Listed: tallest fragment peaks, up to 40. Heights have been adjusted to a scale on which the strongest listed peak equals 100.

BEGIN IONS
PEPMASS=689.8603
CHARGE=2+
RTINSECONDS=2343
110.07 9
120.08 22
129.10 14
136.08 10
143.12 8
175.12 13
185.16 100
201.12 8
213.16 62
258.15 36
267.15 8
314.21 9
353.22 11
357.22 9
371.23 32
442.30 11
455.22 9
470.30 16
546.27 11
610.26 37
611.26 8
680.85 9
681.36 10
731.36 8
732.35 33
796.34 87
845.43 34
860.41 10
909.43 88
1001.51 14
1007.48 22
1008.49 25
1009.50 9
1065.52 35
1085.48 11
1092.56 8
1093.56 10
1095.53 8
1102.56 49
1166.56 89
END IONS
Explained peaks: 175.12 y1; 185.16 a2; 201.12 internal VT; 213.16 b2; 258.15 internal VTG; 314.21 b3; 353.22 b4-H2O; 357.22 internal VTGV; 371.23 b4; 442.30 a5; 455.22 y7(2+); 470.30 b5; 546.27 y5-CH4SO; 610.26 y5; 680.85 precursor-H2O(2+); 681.36 precursor-H2O(2+)+i; 732.35 y6-CH4SO; 796.34 y6; 845.43 y7-CH4SO; 909.43 y7; 1001.51 y9-CH4SO; 1008.49 y8; 1065.52 y9; 1102.56 y10-CH4SO; 1166.56 y10
Putative IDs:
* IVTGVLWNM(+15.99)SSR: 99%
PTMs: oxidation on M9
Chemical formula: C60H99N17O18S
Share of listed intensity explained: 84%
Protein match: Plakophilin-3-like (LOC118302269, A0A8D3ARN0)
Measured neutral mass: 1377.706 Da
Order taken from the database: I1-V2, N8-S11

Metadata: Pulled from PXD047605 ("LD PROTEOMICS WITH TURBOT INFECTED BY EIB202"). Sample source (organism): Scophthalmus maximus. Conditions of this sample: material: liver lipid droplets; time: 48 hours post-injection; treatment: PBS injection (control). The digesting enzyme was trypsin. Instrument and fragmentation method: Q Exactive HF, HCD.